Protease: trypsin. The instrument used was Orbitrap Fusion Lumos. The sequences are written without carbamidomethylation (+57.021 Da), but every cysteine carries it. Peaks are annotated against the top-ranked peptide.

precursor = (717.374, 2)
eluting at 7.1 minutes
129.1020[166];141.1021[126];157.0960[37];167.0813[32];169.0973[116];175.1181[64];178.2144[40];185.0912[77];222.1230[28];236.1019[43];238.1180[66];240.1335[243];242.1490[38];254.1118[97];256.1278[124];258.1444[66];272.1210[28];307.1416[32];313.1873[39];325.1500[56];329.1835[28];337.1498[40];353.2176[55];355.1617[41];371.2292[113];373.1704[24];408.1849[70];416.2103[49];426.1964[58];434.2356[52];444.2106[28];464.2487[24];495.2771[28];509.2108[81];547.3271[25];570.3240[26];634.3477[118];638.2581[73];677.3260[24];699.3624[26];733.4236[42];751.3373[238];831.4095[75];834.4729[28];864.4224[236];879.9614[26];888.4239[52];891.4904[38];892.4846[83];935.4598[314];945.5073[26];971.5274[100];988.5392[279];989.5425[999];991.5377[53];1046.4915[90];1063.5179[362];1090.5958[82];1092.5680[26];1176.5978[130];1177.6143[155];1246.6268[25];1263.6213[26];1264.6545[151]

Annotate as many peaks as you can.
175.1181	y(1)
240.1335	b(2)-H2O
258.1444	b(2)
313.1873	int(IQA)
353.2176	b(3)-H2O
371.2292	b(3)
509.2108	y(4)
570.3240	b(5)
638.2581	y(5)
751.3373	y(6)
864.4224	y(7)
935.4598	y(8)
1046.4915	y(9)-NH3
1063.5179	y(9)
1176.5978	y(10)

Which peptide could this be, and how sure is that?
EKIQAIIESCSR
Estimated confidence: confident, 99%
Alternatives: none

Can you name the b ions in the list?
b2, b3 and b5.